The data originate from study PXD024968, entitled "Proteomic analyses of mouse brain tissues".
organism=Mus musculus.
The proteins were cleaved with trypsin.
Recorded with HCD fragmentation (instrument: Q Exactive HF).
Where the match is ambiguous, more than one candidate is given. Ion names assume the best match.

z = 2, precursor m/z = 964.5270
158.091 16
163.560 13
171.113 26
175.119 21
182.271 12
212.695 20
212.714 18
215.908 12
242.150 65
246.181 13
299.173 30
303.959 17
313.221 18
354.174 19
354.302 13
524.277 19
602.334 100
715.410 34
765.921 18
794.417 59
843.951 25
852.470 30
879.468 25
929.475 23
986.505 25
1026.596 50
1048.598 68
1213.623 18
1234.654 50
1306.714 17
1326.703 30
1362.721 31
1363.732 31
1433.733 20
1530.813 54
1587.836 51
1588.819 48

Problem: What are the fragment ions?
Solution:
m/z 246.181: y2
m/z 602.334: y5
m/z 715.410: y6
m/z 852.470: y7
m/z 1048.598: y9
m/z 1234.654: y11
m/z 1362.721: y13
m/z 1433.733: y14
m/z 1530.813: y15
m/z 765.921: y15++
m/z 1587.836: y16
m/z 794.417: y16++
m/z 843.951: y17++
m/z 879.468: y18++
m/z 171.113: b2
m/z 242.150: b3
m/z 1213.623: b14
m/z 1326.703: b15
m/z 299.173: int. AAVG
m/z 354.174: int. PAGAG
m/z 1363.732: y13 M+1

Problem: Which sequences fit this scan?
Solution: VAAVGPAGAGEPVHLPQMVK, 0.99